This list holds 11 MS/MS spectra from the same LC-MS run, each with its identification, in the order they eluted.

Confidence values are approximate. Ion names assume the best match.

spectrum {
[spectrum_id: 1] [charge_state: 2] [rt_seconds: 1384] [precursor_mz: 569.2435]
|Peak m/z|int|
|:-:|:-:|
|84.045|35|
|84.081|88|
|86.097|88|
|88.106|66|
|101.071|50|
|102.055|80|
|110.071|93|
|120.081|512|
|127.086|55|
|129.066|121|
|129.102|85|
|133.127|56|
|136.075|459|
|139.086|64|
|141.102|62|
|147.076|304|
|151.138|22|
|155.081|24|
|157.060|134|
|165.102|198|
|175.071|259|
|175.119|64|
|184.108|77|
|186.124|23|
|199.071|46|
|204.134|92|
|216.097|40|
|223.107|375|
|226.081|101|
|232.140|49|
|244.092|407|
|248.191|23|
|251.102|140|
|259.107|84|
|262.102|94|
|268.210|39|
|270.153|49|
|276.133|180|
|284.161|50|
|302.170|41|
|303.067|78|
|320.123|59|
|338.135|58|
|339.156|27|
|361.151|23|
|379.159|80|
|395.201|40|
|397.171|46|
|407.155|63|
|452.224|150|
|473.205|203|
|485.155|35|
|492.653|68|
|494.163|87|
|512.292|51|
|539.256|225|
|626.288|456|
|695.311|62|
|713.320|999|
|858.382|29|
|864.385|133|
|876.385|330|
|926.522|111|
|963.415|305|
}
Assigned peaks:
- 175.119: y1 +R
- 232.140: y2 +G
- 395.201: y3 +Y
- 452.224: y4 +G
- 539.256: y5 +S
- 626.288: y6 +S
- 713.320: y7 +S
- 876.385: y8 +Y
- 963.415: y9 +S
- 175.071: b2 +SS
- 262.102: b3 +S
- 695.311: y7-18
- 473.205: y9-18(2+)
- 157.060: b2-18
- 244.092: b3-18
- 407.155: b4-18
- 147.076: a2
- 223.107: internal SY-28
- 251.102: internal SY
- 320.123: internal SSY-18
- 338.135: internal SSY
- 136.075: imm(Y)
Peptide: SSSYSSSGYGR 0.99
PTMs: none
Protein's organism: Homo sapiens

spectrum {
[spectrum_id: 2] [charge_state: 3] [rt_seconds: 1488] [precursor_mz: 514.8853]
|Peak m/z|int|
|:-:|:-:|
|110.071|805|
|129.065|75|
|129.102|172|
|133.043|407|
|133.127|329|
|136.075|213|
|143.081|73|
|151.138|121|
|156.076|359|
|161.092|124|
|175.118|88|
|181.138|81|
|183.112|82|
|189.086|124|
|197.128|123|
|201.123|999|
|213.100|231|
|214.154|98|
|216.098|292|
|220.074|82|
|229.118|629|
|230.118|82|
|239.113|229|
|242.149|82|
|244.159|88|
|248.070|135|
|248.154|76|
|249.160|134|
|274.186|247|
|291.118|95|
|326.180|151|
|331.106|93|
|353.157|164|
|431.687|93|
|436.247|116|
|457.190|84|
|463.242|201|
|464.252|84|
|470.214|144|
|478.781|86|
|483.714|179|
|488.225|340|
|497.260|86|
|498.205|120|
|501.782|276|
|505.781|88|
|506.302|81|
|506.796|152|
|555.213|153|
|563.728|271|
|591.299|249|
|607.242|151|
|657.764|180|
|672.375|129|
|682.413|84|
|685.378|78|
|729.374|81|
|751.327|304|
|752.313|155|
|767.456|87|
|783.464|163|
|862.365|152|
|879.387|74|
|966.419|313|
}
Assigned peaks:
- 156.076: y1 +H
- 213.100: y2 +G
- 326.180: y3 +L
- 463.242: y4 +H
- 591.299: y6 +GA
- 751.327: y7 +C(cam)
- 879.387: y8 +Q
- 966.419: y9 +S
- 483.714: y9(2+)
- 563.728: y10(2+) +C(cam)
- 607.242: y11(2+) +S
- 657.764: y12(2+) +T
- 229.118: b2 +VE
- 862.365: y8-17
- 431.687: y8-17(2+)
- 555.213: y10-17(2+)
- 201.123: a2
- 129.065: internal GA
- 161.092: internal TS-28
- 189.086: internal TS
- 216.098: internal SQ
- 220.074: internal SC(cam)-28
- 248.070: internal SC(cam)
- 110.071: imm(H)
- 133.043: imm(C(cam))
Peptide: VETSC(cam)SQC(cam)GAHLGH 0.99
PTMs: carbamidomethylation on C5 and carbamidomethylation on C8
Protein's organism: Homo sapiens

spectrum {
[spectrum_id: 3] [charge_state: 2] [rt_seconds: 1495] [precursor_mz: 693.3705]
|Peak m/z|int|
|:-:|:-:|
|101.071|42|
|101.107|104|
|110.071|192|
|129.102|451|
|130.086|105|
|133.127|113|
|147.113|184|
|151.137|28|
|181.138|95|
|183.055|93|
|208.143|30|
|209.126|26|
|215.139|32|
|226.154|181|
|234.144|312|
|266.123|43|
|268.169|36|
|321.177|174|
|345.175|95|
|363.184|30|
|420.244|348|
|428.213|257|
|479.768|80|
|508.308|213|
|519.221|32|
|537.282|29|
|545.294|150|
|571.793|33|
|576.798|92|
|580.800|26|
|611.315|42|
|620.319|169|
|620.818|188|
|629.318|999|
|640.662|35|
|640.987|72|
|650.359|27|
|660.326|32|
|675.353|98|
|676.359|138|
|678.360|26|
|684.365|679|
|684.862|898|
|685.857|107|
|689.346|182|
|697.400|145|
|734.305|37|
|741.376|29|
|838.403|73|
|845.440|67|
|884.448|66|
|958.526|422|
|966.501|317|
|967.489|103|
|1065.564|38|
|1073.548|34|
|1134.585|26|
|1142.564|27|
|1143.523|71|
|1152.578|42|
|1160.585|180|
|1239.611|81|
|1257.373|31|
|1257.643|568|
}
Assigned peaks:
- 147.113: y1 +K
- 234.144: y2 +S
- 321.177: y3 +S
- 420.244: y4 +V
- 689.346: y7 +PGD
- 345.175: y7(2+)
- 845.440: y8 +R
- 958.526: y9 +L
- 479.768: y9(2+)
- 1073.548: y10 +D
- 537.282: y10(2+)
- 1160.585: y11 +S
- 580.800: y11(2+)
- 1257.643: y12 +P
- 629.318: y12(2+)
- 226.154: b2 +KP
- 428.213: b4 +SD
- 697.400: b6 +LR
- 966.501: b9 +PGD
- 1065.564: b10 +V
- 1152.578: b11 +S
- 576.798: b11(2+)
- 1239.611: b12 +S
- 620.319: b12(2+)
- 129.102: y1-18
- 130.086: y1-17
- 1142.564: y11-18
- 571.793: y11-18(2+)
- 620.818: y12-17(2+)
- 208.143: b2-18
- 209.126: b2-17
- 1134.585: b11-18
- 611.315: b12-18(2+)
- 101.107: a1
- 684.365: parent-18(2+)
- 684.862: parent-17(2+)
Peptide: KPSDLRPGDVSSK 0.99
PTMs: none
Protein's organism: Homo sapiens

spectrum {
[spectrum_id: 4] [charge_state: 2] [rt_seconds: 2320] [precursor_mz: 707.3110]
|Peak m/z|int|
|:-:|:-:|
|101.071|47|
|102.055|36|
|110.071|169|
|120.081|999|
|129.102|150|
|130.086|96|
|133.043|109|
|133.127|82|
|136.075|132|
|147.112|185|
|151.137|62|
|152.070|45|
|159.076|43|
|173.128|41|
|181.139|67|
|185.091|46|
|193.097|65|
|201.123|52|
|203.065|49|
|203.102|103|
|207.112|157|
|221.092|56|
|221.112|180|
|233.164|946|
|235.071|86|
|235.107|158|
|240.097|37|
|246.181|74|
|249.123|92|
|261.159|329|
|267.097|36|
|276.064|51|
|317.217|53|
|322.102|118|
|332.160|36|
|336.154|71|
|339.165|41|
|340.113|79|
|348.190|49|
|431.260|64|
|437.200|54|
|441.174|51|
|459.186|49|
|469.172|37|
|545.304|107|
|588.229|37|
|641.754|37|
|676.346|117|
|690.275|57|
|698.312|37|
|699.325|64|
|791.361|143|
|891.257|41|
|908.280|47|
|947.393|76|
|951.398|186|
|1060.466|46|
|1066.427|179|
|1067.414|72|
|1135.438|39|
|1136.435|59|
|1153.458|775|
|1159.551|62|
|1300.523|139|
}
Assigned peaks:
- 147.112: y1 +K
- 246.181: y2 +V
- 317.217: y3 +A
- 431.260: y4 +N
- 545.304: y5 +N
- 676.346: y6 +M
- 951.398: y8 +C(cam)D
- 1066.427: y9 +D
- 1153.458: y10 +S
- 1300.523: y11 +F
- 261.159: b2 +IF
- 348.190: b3 +S
- 129.102: y1-18
- 130.086: y1-17
- 1135.438: y10-18
- 1136.435: y10-17
- 233.164: a2
- 203.065: internal SD
- 207.112: internal FS-28
- 235.107: internal FS
- 276.064: internal DC(cam)
- 120.081: imm(F)
- 133.043: imm(C(cam))
Peptide: IFSDC(cam)DMNNAVK 0.99
PTMs: carbamidomethylation on C5
Protein's organism: Homo sapiens

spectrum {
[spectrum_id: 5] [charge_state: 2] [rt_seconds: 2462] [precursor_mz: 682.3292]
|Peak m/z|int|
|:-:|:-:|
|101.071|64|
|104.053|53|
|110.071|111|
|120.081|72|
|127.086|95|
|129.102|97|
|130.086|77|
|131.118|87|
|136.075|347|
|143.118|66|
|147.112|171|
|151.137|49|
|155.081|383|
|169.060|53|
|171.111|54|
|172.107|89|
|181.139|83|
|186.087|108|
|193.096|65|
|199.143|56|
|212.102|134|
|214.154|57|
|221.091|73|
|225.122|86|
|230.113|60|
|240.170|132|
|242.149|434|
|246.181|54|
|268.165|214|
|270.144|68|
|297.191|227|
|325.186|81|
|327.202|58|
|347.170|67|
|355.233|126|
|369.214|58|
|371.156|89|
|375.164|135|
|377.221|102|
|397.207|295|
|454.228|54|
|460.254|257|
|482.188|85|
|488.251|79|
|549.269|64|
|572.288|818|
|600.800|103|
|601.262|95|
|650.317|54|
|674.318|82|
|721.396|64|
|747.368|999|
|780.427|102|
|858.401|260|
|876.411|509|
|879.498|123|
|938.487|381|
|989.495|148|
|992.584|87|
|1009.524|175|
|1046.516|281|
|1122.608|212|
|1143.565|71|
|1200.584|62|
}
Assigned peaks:
- 147.112: y1 +K
- 246.181: y2 +V
- 377.221: y3 +M
- 549.269: y5 +GN(deam)
- 650.317: y6 +T
- 747.368: y7 +P
- 876.411: y8 +E
- 989.495: y9 +I
- 1046.516: y10 +G
- 1143.565: y11 +P
- 572.288: y11(2+)
- 1200.584: y12 +G
- 600.800: y12(2+)
- 221.091: b2 +YG
- 375.164: b4 +PG
- 488.251: b5 +I
- 129.102: y1-18
- 130.086: y1-17
- 858.401: y8-18
- 193.096: a2
- 347.170: a4
- 460.254: a5
- 127.086: internal GP-28
- 143.118: internal GI-28
- 155.081: internal GP
- 171.111: internal GI
- 212.102: internal GPG
- 268.165: internal PGI
- 325.186: internal GPGI
- 371.156: internal PTGN(deam)
- 397.207: internal PGIE
- 601.262: internal PTGN(deam)MV
- 104.053: imm(M)
- 136.075: imm(Y)
Peptide: YGPGIEPTGN(deam)MVK 0.99
PTMs: deamidation on N10
Protein's organism: Homo sapiens

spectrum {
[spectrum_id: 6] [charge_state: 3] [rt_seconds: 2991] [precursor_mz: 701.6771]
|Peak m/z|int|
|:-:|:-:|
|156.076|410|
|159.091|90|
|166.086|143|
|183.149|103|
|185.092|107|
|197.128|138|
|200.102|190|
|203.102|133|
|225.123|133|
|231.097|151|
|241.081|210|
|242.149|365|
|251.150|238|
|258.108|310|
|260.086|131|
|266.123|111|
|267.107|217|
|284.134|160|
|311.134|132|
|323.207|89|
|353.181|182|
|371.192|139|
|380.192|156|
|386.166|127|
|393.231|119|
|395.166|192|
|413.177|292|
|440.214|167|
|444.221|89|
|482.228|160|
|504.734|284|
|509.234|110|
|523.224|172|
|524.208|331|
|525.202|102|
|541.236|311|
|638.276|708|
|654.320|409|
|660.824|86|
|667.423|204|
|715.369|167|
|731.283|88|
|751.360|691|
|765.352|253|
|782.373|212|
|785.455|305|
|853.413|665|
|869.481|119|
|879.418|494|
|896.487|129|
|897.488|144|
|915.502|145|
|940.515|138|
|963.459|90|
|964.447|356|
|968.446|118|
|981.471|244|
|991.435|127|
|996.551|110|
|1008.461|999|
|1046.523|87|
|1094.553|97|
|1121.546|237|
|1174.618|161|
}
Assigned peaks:
- 156.076: y1 +H
- 284.134: y2 +Q
- 413.177: y3 +E
- 541.236: y4 +Q
- 654.320: y5 +I
- 782.373: y6 +Q
- 853.413: y7 +A
- 981.471: y8 +Q
- 1094.553: y9 +L
- 251.150: b2 +LH
- 380.192: b3 +E
- 509.234: b4 +E
- 638.276: b5 +E
- 751.360: b6 +I
- 879.418: b7 +Q
- 440.214: b7(2+)
- 1008.461: b8 +E
- 504.734: b8(2+)
- 1121.546: b9 +L
- 660.824: b11(2+) +QA
- 266.123: y2-18
- 267.107: y2-17
- 395.166: y3-18
- 523.224: y4-18
- 524.208: y4-17
- 765.352: y6-17
- 963.459: y8-18
- 964.447: y8-17
- 991.435: b8-17
- 200.102: internal QA
- 242.149: internal IQ
- 258.108: internal QE
- 353.181: internal EIQ-18
- 371.192: internal EIQ
- 386.166: internal QEQ
Peptide: LHEEEIQELQAQIQEQH selected as M+1 0.90
PTMs: none
Protein's organism: Homo sapiens

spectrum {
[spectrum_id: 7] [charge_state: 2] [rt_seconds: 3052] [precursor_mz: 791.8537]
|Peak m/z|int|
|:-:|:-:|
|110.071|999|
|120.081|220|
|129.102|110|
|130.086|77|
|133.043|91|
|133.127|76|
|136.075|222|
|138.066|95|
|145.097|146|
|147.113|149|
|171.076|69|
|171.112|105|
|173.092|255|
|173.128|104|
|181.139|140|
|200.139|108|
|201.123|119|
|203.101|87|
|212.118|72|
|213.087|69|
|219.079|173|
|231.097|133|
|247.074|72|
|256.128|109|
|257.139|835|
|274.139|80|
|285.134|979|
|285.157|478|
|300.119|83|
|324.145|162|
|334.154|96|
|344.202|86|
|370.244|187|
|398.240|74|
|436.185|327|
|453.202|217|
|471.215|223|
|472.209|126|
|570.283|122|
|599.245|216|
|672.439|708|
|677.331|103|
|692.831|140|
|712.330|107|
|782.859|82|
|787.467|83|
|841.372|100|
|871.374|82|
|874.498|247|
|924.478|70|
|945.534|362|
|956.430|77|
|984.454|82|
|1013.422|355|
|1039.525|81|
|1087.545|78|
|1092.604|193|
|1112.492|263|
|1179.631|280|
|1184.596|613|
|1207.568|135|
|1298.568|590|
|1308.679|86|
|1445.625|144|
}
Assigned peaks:
- 147.113: y1 +K
- 436.185: y3 +C(cam)E
- 599.245: y4 +Y
- 712.330: y5 +L
- 841.372: y6 +E
- 1013.422: y8 +GD
- 1112.492: y9 +V
- 1298.568: y10 +W
- 1445.625: y11 +F
- 285.134: b2 +HF
- 471.215: b3 +W
- 570.283: b4 +V
- 871.374: b7 +GDE
- 984.454: b8 +L
- 129.102: y1-18
- 130.086: y1-17
- 453.202: b3-18
- 257.139: a2
- 334.154: internal FW
- 110.071: imm(H)
- 120.081: imm(F)
- 133.043: imm(C(cam))
- 136.075: imm(Y)
Peptide: HFWVGDELYC(cam)EK 0.99
PTMs: carbamidomethylation on C10
Protein's organism: Homo sapiens

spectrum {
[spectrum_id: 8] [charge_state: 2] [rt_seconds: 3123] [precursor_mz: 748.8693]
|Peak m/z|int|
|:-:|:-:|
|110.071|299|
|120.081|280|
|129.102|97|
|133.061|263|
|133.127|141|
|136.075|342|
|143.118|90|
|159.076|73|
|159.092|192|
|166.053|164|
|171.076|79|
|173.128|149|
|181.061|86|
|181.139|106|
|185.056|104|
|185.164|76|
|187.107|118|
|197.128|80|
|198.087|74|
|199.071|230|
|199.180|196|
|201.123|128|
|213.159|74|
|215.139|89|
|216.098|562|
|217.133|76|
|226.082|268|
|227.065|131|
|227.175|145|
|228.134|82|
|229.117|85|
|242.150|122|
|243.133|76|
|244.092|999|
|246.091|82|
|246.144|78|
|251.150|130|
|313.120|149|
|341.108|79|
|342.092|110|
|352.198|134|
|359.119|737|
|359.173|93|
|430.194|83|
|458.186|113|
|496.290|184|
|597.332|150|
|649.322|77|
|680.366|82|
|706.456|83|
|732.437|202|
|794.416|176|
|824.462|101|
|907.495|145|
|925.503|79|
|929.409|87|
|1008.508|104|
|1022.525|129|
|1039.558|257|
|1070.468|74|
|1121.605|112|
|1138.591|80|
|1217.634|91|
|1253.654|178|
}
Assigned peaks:
- 133.061: y1 +N
- 246.144: y2 +L
- 496.290: y4 +HL
- 597.332: y5 +T
- 824.462: y7 +NL
- 925.503: y8 +T
- 1039.558: y9 +N
- 1253.654: y11 +DV
- 244.092: b2 +NE
- 359.119: b3 +D
- 458.186: b4 +V
- 228.134: y2-18
- 229.117: y2-17
- 907.495: y8-18
- 1022.525: y9-17
- 1121.605: y10-17
- 226.082: b2-18
- 227.065: b2-17
- 341.108: b3-18
- 342.092: b3-17
- 216.098: a2
- 430.194: a4
- 197.128: internal LT-18
- 199.180: internal LL-28
- 215.139: internal LT
- 227.175: internal LL
- 251.150: internal HL
- 352.198: internal LTH
- 110.071: imm(H)
Peptide: NEDVNTNLTHLLN 0.99
PTMs: none
Protein's organism: Homo sapiens

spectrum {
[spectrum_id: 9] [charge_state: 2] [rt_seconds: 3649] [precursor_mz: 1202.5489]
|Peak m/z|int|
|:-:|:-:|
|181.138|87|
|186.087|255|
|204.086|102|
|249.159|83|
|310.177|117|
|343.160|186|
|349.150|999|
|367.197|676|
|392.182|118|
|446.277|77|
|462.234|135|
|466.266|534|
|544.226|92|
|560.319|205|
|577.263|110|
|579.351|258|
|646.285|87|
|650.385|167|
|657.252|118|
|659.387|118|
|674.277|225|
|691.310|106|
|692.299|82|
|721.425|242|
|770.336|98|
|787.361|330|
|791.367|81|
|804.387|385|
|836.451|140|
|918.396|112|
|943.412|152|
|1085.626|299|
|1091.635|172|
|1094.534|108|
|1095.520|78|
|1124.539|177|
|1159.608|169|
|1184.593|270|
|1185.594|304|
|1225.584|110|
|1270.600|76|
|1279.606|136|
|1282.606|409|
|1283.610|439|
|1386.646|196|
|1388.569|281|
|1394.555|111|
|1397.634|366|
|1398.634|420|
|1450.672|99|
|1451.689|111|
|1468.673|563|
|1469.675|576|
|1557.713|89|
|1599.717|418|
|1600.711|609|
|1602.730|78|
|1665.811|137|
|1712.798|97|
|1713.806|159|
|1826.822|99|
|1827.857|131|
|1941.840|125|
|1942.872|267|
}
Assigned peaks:
- 310.177: y2 +YK
- 367.197: y3 +G
- 466.266: y4 +V
- 579.351: y5 +I
- 650.385: y6 +A
- 721.425: y7 +A
- 836.451: y8 +D
- 1124.539: y10 +C(cam)Q
- 1225.584: y11 +T
- 1282.606: y12 +G
- 1397.634: y13 +D
- 1468.673: y14 +A
- 1599.717: y15 +M
- 1712.798: y16 +L
- 186.087: b2 +NA
- 349.150: b3 +Y
- 462.234: b4 +I
- 577.263: b5 +D
- 691.310: b6 +N
- 804.387: b7 +L
- 1450.672: y14-18
- 674.277: b6-17
- 787.361: b7-17
- 918.396: b8-17
- 343.160: internal IDN
- 392.182: internal YID
- 1283.610: y12 isotope
- 1398.634: y13 isotope
- 1469.675: y14 isotope
- 1600.711: y15 isotope
- 1713.806: y16 isotope
Peptide: NAYIDNLMADGTC(cam)QDAAIVGYK selected as M+1 0.90
PTMs: carbamidomethylation on C13
Protein's organism: Homo sapiens

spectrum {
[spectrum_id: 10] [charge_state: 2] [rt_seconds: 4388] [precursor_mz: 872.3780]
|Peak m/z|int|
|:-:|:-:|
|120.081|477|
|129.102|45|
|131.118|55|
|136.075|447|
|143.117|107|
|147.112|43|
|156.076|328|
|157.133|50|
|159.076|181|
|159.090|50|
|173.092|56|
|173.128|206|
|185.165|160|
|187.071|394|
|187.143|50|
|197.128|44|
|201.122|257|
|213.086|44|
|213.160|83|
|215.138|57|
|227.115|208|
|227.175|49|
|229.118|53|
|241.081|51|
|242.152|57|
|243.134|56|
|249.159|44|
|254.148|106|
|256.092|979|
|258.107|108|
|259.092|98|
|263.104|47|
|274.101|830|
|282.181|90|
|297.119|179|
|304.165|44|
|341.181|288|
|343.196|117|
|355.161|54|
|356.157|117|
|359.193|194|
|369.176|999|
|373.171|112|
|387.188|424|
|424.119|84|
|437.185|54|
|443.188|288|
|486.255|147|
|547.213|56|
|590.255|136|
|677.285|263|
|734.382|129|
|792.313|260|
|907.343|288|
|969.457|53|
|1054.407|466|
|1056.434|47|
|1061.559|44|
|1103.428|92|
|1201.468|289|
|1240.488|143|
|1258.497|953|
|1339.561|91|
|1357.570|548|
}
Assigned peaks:
- 156.076: y1 +H
- 227.115: y2 +A
- 356.157: y3 +E
- 443.188: y4 +S
- 590.255: y5 +F
- 677.285: y6 +S
- 792.313: y7 +D
- 907.343: y8 +D
- 1054.407: y9 +F
- 1201.468: y10 +F
- 1258.497: y11 +G
- 1357.570: y12 +V
- 187.071: b2 +DA
- 274.101: b3 +S
- 387.188: b4 +I
- 486.255: b5 +V
- 1240.488: y11-18
- 1339.561: y12-18
- 256.092: b3-18
- 369.176: b4-18
- 159.076: a2
- 359.193: a4
- 173.128: internal SI-28
- 185.165: internal IV-28
- 201.122: internal SI
- 213.160: internal IV
- 263.104: internal FD
- 304.165: internal VGF
- 120.081: imm(F)
Peptide: DASIVGFFDDSFSEAH 0.99
PTMs: none
Protein's organism: Homo sapiens

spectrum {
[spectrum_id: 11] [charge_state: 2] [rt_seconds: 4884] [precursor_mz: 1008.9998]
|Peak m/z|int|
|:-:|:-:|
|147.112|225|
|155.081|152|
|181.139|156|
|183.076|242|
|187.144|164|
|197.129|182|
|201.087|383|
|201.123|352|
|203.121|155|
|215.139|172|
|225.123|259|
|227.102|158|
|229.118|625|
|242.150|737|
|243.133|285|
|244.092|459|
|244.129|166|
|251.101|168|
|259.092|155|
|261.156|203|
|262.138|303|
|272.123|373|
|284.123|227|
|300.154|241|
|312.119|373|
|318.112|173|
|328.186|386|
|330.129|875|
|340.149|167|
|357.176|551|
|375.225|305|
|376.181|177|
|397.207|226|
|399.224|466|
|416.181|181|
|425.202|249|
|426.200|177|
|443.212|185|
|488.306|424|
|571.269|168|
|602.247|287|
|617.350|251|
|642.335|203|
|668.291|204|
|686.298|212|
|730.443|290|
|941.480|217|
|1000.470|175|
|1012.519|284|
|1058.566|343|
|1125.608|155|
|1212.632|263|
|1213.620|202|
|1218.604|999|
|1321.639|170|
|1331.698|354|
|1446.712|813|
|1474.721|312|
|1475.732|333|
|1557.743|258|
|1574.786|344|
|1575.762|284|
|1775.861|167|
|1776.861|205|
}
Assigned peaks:
- 147.112: y1 +K
- 262.138: y2 +D
- 375.225: y3 +L
- 488.306: y4 +L
- 617.350: y5 +E
- 730.443: y6 +L
- 1058.566: y9 +NDV
- 1218.604: y10 +C(cam)
- 1331.698: y11 +I
- 1446.712: y12 +D
- 1574.786: y13 +Q
- 201.087: b2 +EA
- 330.129: b3 +E
- 443.212: b4 +L
- 571.269: b5 +Q
- 686.298: b6 +D
- 244.129: y2-18
- 1557.743: y13-17
- 183.076: b2-18
- 312.119: b3-18
- 425.202: b4-18
- 668.291: b6-18
- 1000.470: parent-17(2+)
- 201.123: internal DI-28
- 215.139: internal EL-28
- 225.123: internal EL-18
- 229.118: internal DI
- 242.150: internal LQ
- 243.133: internal EL
- 244.092: internal QD
- 328.186: internal DVL
- 357.176: internal LQD
Peptide: EAELQDIC(cam)NDVLELLDK 0.90
PTMs: carbamidomethylation on C8
Protein's organism: Homo sapiens

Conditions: Sample source (organism): Homo sapiens. Sample details: strain: HCA2-hTert; material: primary fibroblasts; genotype: ATG5 knockout; treatment: heavy SILAC labeling (13C6 Arg, 13C6 Lys); time: 4 days of labeling; medium: SILAC MEM with 15% dialyzed FBS; setting: confluent quiescent culture; fraction: 3. Fragmentation: HCD.